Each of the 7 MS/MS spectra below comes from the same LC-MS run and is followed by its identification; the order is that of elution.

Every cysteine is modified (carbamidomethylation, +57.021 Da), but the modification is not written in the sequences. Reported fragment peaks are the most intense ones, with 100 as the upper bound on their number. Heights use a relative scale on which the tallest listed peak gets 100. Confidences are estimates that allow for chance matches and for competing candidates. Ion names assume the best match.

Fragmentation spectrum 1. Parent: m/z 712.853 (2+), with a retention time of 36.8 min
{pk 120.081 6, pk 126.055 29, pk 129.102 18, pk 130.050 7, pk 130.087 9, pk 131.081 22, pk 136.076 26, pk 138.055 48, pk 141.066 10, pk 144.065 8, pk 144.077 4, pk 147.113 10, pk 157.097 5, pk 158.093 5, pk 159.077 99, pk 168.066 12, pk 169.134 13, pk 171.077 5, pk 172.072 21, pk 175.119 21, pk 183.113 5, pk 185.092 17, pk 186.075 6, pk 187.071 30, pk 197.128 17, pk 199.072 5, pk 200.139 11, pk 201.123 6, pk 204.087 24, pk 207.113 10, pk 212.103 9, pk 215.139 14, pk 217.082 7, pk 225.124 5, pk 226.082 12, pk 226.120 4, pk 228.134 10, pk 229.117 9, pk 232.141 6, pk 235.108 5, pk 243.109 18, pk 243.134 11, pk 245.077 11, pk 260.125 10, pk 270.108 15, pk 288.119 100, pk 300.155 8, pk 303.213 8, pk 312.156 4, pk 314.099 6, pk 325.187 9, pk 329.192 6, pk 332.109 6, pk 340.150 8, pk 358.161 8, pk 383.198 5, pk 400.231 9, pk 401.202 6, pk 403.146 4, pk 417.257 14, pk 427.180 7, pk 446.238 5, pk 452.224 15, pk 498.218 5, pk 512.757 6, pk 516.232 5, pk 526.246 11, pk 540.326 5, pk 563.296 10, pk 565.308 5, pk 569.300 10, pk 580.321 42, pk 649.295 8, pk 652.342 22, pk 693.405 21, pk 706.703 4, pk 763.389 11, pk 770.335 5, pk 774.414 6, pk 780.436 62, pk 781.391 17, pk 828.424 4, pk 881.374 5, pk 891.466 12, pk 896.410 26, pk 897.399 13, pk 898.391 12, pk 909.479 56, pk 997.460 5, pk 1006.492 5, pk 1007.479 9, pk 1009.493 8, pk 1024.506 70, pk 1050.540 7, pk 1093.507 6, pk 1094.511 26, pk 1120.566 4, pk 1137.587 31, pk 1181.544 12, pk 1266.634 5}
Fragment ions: 147.11 (y1 +K) | 303.21 (y2 +R) | 417.26 (y3 +N) | 580.32 (y4 +Y) | 693.41 (y5 +I) | 780.44 (y6 +S) | 909.48 (y7 +E) | 1024.51 (y8 +D) | 512.76 (y8++) | 1137.59 (y9 +L) | 569.30 (y9++) | 1266.63 (y10 +E) | 159.08 (b2 +TG) | 288.12 (b3 +E) | 401.20 (b4 +L) | 516.23 (b5 +D) | 129.10 (y1-H2O) | 130.09 (y1-NH3) | 400.23 (y3-NH3) | 563.30 (y4-NH3) | 891.47 (y7-H2O) | 446.24 (y7-H2O++) | 1006.49 (y8-H2O) | 1007.48 (y8-NH3) | 1120.57 (y9-NH3) | 141.07 (b2-H2O) | 270.11 (b3-H2O) | 498.22 (b5-H2O) | 131.08 (a2) | 260.13 (a3) | 183.11 (SI-H2O internal) | 187.07 (GE internal) | 199.07 (ES-H2O internal) | 201.12 (SI internal) | 215.14 (EL-CO internal) | 217.08 (ES internal) | 225.12 (EL-H2O internal) | 229.12 (LD internal) | 243.13 (EL internal) | 245.08 (DE internal) | 300.16 (GEL internal) | 314.10 (DES-H2O internal) | 332.11 (DES internal) | 340.15 (ELD-H2O internal) | 358.16 (ELD internal) | 136.08 (imm. Y)
Best hit: TGELDESIYNRK [99%]
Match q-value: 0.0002 | Protein match: Sodium/dicarboxylate symporter family protein (TDE_0130, Q73RF9)

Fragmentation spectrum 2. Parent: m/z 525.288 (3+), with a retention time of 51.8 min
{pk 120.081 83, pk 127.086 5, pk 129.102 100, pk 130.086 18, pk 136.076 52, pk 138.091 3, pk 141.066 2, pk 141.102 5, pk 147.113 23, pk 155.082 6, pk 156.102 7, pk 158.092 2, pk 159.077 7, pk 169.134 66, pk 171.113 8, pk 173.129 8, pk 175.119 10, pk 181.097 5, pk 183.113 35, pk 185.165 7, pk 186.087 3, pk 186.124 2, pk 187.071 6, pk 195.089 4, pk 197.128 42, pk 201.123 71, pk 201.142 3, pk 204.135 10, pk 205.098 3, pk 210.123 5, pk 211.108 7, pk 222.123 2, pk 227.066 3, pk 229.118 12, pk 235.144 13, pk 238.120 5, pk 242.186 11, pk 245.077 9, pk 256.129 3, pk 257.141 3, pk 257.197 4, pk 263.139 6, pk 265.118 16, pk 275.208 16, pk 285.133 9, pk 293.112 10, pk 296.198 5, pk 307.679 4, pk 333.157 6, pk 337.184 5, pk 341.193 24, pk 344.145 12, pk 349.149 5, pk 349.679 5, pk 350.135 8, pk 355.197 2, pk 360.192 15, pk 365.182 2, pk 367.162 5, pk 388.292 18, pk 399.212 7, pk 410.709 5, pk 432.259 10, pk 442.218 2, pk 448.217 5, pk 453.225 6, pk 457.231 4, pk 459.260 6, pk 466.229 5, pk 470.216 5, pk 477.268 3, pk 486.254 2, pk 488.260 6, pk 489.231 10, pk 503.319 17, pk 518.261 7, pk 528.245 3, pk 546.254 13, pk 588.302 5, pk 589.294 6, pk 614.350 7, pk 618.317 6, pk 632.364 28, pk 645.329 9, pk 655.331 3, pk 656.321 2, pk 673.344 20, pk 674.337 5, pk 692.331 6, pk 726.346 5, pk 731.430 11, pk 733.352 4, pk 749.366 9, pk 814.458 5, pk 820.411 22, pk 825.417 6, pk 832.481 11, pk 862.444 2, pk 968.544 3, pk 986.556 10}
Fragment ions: 147.11 (y1 +K) | 275.21 (y2 +K) | 388.29 (y3 +L) | 503.32 (y4 +D) | 632.36 (y5 +E) | 731.43 (y6 +V) | 832.48 (y7 +T) | 986.56 (y9 +GP) | 197.13 (b2 +VP) | 296.20 (b3 +V) | 459.26 (b4 +Y) | 588.30 (b5 +E) | 645.33 (b6 +G) | 129.10 (y1-H2O) | 130.09 (y1-NH3) | 257.20 (y2-H2O) | 614.35 (y5-H2O) | 307.68 (y5-H2O++) | 968.54 (y9-H2O) | 825.42 (b8-H2O) | 169.13 (a2) | 238.12 (GPT-H2O internal) | 256.13 (GPT internal) | 344.15 (VED internal) | 350.14 (YEG internal) | 355.20 (GPTV internal) | 360.19 (PVY internal) | 457.23 (VEDL internal) | 486.25 (EDLK internal) | 489.23 (PVYE internal) | 546.25 (PVYEG internal) | 655.33 (PTVEDL internal) | 136.08 (imm. Y)
Best hit: VPVYEGPTVEDLKK [99%]
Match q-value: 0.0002 | Protein match: Flagellar assembly protein FliH (TDE_1217, Q73ND8)

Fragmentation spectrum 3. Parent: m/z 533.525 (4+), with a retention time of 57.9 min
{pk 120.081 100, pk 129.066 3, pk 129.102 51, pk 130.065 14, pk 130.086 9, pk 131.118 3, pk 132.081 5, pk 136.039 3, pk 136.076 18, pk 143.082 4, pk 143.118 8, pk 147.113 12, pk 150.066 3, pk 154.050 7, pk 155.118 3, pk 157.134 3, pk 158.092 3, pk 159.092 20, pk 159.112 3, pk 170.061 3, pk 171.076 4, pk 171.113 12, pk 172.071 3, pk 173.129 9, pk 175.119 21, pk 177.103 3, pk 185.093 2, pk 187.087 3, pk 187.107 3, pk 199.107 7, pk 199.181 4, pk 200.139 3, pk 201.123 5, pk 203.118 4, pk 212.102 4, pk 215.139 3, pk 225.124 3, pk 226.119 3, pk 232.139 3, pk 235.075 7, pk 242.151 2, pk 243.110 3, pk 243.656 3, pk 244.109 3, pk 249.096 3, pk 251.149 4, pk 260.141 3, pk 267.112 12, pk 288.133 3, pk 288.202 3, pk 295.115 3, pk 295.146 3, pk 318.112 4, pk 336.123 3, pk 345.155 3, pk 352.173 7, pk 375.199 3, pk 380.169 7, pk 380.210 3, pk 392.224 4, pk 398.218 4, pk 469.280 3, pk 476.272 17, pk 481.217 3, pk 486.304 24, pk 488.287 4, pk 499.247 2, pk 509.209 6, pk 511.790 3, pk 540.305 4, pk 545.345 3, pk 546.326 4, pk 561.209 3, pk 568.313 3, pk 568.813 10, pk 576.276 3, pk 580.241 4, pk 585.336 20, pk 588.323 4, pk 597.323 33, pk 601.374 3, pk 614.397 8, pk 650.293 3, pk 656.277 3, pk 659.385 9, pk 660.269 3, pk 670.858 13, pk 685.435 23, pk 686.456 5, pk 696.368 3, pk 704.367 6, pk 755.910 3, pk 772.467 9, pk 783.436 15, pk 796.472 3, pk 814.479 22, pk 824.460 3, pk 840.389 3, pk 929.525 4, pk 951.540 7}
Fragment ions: 175.12 (y1 +R) | 288.20 (y2 +L) | 486.30 (y4 +PT) | 243.66 (y4++) | 614.40 (y5 +K) | 685.44 (y6 +A) | 814.48 (y7 +E) | 951.54 (y8 +H) | 476.27 (y8++) | 511.79 (y9++ +A) | 540.31 (y10++ +G) | 568.81 (y11++ +G) | 597.32 (y12++ +G) | 670.86 (y13++ +F) | 755.91 (y15++ +GL) | 187.11 (b2 +VS) | 158.09 (y1-NH3) | 469.28 (y4-NH3) | 796.47 (y7-H2O) | 588.32 (y12-H2O++) | 159.11 (a2) | 129.07 (GA internal) | 143.12 (GL-CO internal) | 171.11 (GL internal) | 172.07 (GGG internal) | 199.11 (PT internal) | 200.14 (AK internal) | 215.14 (TL internal) | 235.08 (SM[Oxidation] internal) | 243.11 (GGGA internal) | 244.11 (WG internal) | 260.14 (TW-CO internal) | 288.13 (TW internal) | 318.11 (SM[Oxidation]T-H2O internal) | 336.12 (SM[Oxidation]T internal) | 345.16 (TWG internal) | 120.08 (imm. F) | 159.09 (imm. W)
Best hit: VSM[Oxidation]TWGLFGGGAHEAKPTLR [99%]
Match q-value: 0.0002 | Protein match: Uncharacterized protein (TDE_1642, Q73M67)

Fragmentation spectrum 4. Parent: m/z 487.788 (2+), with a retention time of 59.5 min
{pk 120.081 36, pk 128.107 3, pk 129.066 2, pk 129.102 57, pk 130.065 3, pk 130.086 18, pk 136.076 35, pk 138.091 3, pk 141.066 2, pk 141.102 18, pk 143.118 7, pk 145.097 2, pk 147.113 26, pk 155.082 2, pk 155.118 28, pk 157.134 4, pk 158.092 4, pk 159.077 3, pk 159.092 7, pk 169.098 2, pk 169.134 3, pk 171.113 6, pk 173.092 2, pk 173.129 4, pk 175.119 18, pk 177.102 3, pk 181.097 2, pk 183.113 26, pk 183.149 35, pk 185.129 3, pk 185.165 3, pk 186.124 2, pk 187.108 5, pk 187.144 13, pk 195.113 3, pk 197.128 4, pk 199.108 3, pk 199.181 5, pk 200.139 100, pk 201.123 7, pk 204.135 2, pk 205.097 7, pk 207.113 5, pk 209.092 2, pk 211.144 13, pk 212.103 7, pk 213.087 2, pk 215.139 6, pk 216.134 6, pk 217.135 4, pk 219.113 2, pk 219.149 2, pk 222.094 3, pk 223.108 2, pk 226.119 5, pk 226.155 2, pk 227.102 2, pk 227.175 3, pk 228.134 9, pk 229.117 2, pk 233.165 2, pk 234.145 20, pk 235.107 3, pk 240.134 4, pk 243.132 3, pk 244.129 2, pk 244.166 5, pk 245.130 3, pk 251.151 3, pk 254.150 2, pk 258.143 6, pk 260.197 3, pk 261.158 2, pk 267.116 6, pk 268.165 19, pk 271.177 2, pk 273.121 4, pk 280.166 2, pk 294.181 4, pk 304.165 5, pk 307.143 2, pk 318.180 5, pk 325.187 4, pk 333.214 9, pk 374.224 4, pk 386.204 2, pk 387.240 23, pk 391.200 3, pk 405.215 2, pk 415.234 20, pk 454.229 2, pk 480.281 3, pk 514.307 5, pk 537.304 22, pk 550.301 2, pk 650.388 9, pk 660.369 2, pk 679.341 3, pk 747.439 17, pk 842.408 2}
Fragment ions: 147.11 (y1 +K) | 234.15 (y2 +S) | 333.21 (y3 +V) | 480.28 (y4 +F) | 537.30 (y5 +G) | 650.39 (y6 +I) | 747.44 (y7 +P) | 374.22 (y7++) | 228.13 (b2 +NI) | 325.19 (b3 +P) | 129.10 (y1-H2O) | 130.09 (y1-NH3) | 216.13 (y2-H2O) | 200.14 (a2) | 268.17 (PIG internal) | 304.17 (GFV internal) | 318.18 (IGF internal) | 391.20 (GFVS internal) | 415.23 (PIGF internal) | 120.08 (imm. F)
Best hit: NIPIGFVSK [99%]
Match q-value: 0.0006 | Protein match: Cell shape-determining protein MreC (mreC, Q73N06)

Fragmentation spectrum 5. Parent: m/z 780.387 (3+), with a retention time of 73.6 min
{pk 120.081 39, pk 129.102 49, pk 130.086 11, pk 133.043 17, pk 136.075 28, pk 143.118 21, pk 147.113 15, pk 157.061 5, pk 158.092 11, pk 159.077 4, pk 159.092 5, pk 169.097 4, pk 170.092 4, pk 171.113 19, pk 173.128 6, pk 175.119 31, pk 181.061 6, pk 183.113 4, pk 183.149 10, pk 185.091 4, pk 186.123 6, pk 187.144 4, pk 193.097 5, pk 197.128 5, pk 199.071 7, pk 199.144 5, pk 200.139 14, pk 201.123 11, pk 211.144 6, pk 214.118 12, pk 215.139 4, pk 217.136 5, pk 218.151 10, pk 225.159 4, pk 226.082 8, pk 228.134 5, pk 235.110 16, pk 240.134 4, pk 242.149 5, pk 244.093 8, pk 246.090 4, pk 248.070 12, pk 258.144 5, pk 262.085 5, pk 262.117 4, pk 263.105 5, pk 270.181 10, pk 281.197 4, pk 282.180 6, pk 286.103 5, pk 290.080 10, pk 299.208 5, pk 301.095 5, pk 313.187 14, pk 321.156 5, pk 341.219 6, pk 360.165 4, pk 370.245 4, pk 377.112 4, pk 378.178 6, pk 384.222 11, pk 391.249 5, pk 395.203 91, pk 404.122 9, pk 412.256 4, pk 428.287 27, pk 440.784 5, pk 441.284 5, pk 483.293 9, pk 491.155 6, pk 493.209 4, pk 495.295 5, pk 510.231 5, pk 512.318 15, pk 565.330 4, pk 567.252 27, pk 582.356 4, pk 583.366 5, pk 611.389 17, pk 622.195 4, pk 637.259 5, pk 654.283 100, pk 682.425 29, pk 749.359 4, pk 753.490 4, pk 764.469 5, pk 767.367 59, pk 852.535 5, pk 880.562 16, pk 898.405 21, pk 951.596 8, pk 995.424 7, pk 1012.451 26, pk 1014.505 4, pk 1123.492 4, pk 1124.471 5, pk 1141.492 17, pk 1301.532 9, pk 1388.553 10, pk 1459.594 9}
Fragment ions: 175.12 (y1 +R) | 395.20 (y3 +GY) | 510.23 (y4 +D) | 567.25 (y5 +G) | 654.28 (y6 +S) | 767.37 (y7 +I) | 898.41 (y8 +M) | 1012.45 (y9 +N) | 1141.49 (y10 +E) | 1301.53 (y11 +C) | 1388.55 (y12 +S) | 1459.59 (y13 +A) | 200.14 (b2 +AK) | 299.21 (b3 +V) | 512.32 (b5 +NV) | 611.39 (b6 +V) | 682.43 (b7 +A) | 391.25 (b8++ +V) | 880.56 (b9 +V) | 440.78 (b9++) | 951.60 (b10 +A) | 158.09 (y1-NH3) | 321.16 (y2-NH3) | 378.18 (y3-NH3) | 493.21 (y4-NH3) | 637.26 (y6-NH3) | 749.36 (y7-H2O) | 995.42 (y9-NH3) | 1123.49 (y10-H2O) | 1124.47 (y10-NH3) | 183.11 (b2-NH3) | 281.20 (b3-H2O) | 282.18 (b3-NH3) | 495.30 (b5-NH3) | 764.47 (b8-NH3) | 143.12 (VA-CO internal) | 159.08 (AS internal) | 171.11 (VA internal) | 173.13 (IS-CO internal) | 186.12 (VN-CO internal) | 199.14 (VV internal) | 201.12 (IS internal) | 214.12 (VN internal) | 226.08 (EN-H2O internal) | 240.13 (VAS-H2O internal) | 244.09 (EN internal) | 246.09 (NM internal) | 248.07 (SC internal) | 258.14 (VAS internal) | 262.09 (CE-CO internal) | 270.18 (VVA internal) | 290.08 (CE internal) | 313.19 (VNV internal) | 341.22 (AVVA internal) | 377.11 (SCE internal) | 384.22 (NVVA internal) | 404.12 (CEN internal) | 412.26 (VNVV internal) | 441.28 (KVNV internal) | 491.16 (SCEN internal) | 133.04 (imm. C(cam)) | 136.08 (imm. Y)
Best hit: AKVNVVAVVASCENMISGDGYR [99%]
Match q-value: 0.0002 | Protein match: Probable cytosol aminopeptidase (pepA, Q73QZ3)

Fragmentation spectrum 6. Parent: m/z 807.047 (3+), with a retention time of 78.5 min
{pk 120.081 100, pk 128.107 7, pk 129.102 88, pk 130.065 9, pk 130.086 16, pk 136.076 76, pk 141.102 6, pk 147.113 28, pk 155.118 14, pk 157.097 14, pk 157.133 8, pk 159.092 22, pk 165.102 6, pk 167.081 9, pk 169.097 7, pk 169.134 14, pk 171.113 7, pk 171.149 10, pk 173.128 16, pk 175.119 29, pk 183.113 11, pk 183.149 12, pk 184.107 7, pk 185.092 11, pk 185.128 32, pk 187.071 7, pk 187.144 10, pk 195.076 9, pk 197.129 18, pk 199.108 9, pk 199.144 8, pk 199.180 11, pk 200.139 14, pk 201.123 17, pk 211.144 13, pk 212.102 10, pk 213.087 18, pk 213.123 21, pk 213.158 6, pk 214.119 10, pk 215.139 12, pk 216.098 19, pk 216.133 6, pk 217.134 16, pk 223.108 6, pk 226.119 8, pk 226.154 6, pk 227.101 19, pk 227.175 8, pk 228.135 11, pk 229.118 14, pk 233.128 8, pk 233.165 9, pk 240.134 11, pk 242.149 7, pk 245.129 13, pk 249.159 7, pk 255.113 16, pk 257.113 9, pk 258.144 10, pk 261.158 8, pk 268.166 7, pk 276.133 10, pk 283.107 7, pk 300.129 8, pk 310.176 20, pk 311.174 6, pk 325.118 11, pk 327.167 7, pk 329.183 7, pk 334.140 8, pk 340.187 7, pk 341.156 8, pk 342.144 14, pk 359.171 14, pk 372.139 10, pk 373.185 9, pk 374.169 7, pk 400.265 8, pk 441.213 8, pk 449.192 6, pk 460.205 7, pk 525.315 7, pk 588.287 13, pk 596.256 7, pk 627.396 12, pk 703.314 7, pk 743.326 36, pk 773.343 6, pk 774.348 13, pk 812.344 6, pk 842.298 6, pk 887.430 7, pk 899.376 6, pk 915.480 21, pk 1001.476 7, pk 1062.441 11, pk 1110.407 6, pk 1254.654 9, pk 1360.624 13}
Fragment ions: 147.11 (y1 +K) | 310.18 (y2 +Y) | 441.21 (y3 +M) | 588.29 (y4 +F) | 703.31 (y5 +D) | 774.35 (y6 +A) | 887.43 (y7 +L) | 1001.48 (y8 +N) | 1360.62 (y11 +PDF) | 212.10 (b2 +NP) | 359.17 (b3 +F) | 129.10 (y1-H2O) | 130.09 (y1-NH3) | 195.08 (b2-NH3) | 341.16 (b3-H2O) | 342.14 (b3-NH3) | 184.11 (a2) | 334.14 (ADF internal) | 373.19 (PFQ internal) | 460.21 (DSKE internal) | 120.08 (imm. F) | 136.08 (imm. Y)
Best hit: NPFQLDSKEPDFNLADFMYK [99%]
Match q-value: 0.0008 | Protein match: Pyruvate ferredoxin/flavodoxin oxidoreductase family protein (TDE_0665, Q73PY0)

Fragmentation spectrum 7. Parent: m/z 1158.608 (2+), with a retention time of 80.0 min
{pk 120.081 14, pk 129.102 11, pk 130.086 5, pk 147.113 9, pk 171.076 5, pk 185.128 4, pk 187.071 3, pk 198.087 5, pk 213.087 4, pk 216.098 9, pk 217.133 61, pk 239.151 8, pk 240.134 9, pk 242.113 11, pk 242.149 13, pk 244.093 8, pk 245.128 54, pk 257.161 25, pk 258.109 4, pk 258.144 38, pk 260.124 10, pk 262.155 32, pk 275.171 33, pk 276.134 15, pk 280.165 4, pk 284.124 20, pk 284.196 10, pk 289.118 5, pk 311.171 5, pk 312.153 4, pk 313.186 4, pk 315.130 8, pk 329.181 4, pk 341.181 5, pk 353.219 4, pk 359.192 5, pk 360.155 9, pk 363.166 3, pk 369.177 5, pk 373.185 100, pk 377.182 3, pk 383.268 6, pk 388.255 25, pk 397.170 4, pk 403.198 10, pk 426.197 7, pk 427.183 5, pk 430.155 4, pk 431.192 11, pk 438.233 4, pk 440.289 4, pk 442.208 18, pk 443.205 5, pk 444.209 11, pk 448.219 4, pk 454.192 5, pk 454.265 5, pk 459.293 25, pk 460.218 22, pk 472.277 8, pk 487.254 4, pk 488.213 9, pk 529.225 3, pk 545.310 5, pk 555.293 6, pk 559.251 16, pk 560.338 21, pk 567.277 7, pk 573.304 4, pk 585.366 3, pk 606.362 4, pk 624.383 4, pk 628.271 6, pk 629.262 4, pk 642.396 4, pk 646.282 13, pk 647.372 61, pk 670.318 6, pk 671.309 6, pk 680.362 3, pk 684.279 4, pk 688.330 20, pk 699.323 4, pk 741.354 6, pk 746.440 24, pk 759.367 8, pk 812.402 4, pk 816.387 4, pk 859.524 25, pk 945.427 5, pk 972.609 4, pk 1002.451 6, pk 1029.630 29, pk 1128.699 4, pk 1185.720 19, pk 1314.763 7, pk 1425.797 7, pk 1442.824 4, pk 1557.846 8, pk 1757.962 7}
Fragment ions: 147.11 (y1 +K) | 275.17 (y2 +Q) | 388.26 (y3 +I) | 459.29 (y4 +A) | 560.34 (y5 +T) | 647.37 (y6 +S) | 746.44 (y7 +V) | 859.52 (y8 +L) | 972.61 (y9 +I) | 1029.63 (y10 +G) | 1128.70 (y11 +V) | 1185.72 (y12 +G) | 1314.76 (y13 +E) | 1442.82 (y14 +Q) | 1557.85 (y15 +D) | 1757.96 (y17 +SL) | 187.07 (b2 +AD) | 284.12 (b3 +P) | 431.19 (b4 +F) | 559.25 (b5 +Q) | 646.28 (b6 +S) | 759.37 (b7 +L) | 1002.45 (b9 +DQ) | 129.10 (y1-H2O) | 130.09 (y1-NH3) | 257.16 (y2-H2O) | 258.14 (y2-NH3) | 1425.80 (y14-NH3) | 628.27 (b6-H2O) | 629.26 (b6-NH3) | 741.35 (b7-H2O) | 403.20 (a4) | 242.11 (STA-H2O internal) | 260.12 (STA internal) | 284.20 (GIL internal) | 311.17 (QSL-H2O internal) | 313.19 (AIQ internal) | 315.13 (QEG internal) | 329.18 (QSL internal) | 359.19 (VSTA internal) | 360.16 (DPF internal) | 363.17 (FQS internal) | 373.19 (PFQ internal) | 383.27 (VGIL internal) | 430.16 (DQEG internal) | 444.21 (QSLD internal) | 460.22 (PFQS internal) | 488.21 (DPFQ internal) | 573.30 (PFQSL internal) | 688.33 (PFQSLD internal) | 120.08 (imm. F)
Best hit: ADPFQSLDQEGVGILVSTAIQK [99%]
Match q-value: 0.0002 | Protein match: Pyruvate, phosphate dikinase (ppdK, Q73MK7)

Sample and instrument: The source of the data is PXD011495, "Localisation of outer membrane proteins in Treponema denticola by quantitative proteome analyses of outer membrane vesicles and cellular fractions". The biological source of the sample is Treponema denticola ATCC 35405. Enzyme used for proteolysis: trypsin. Mass spectrometer used: Q Exactive.